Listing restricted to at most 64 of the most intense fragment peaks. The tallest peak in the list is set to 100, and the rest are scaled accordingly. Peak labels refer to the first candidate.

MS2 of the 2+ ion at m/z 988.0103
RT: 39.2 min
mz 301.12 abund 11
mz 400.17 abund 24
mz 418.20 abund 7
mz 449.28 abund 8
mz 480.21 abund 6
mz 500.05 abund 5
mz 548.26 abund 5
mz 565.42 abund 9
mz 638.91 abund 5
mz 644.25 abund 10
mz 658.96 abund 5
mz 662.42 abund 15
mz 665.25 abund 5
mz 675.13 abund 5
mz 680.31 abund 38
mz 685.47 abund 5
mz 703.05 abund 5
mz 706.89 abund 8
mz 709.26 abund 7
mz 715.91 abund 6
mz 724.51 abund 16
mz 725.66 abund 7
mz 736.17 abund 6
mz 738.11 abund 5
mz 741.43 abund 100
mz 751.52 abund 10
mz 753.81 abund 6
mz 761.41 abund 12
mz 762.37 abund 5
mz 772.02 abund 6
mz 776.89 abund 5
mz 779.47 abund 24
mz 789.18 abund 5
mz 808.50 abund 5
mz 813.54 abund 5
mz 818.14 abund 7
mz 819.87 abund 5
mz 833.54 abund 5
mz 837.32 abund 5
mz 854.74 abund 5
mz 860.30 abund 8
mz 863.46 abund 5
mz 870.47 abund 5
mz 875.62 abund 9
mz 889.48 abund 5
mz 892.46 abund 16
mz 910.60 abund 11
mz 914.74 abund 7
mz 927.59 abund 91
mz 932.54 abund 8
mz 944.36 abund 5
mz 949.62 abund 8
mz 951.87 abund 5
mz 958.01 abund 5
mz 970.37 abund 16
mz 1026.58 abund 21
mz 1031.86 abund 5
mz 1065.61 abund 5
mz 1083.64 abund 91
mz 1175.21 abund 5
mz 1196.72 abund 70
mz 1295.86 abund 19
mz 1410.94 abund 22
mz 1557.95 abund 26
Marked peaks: 644.25 -> y6; 741.43 -> y7 +P; 870.47 -> y8 +E; 927.59 -> y9 +G; 1026.58 -> y10 +V; 1083.64 -> y11 +G; 1196.72 -> y12 +L; 1295.86 -> y13 +V; 1410.94 -> y14 +D; 1557.95 -> y15 +F; 418.20 -> b4; 565.42 -> b5 +F; 680.31 -> b6 +D; 779.47 -> b7 +V; 892.46 -> b8 +L; 949.62 -> b9 +G; 724.51 -> y7-NH3; 910.60 -> y9-NH3; 1065.61 -> y11-H2O; 301.12 -> b3-H2O; 400.17 -> b4-H2O; 662.42 -> b6-H2O; 761.41 -> b7-H2O; 751.52 -> a7; 725.66 -> y7-NH3 M+1; 762.37 -> b7-H2O M+1
Rank 1: (cam)-SSSVFDVLGVGEPPTAISR
Certainty: 45%
Precursor neutral mass: 1974.006 Da

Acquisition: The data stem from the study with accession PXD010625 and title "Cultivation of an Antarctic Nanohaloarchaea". Experimental condition: run type: fraction series; organism: Candidatus Nanohaloarchaeum antarcticus with Halorubrum lacusprofundi (enrichment co-culture); material: cells (whole cell protein extract); extract: SDS-PAGE gel slice, in-gel trypsin digest; fraction: gel slice 175-315 kDa. The protease here was trypsin. The instrument in this experiment was Orbitrap Fusion Lumos. Fragment masses are of low resolution, good to about 0.5 m/z.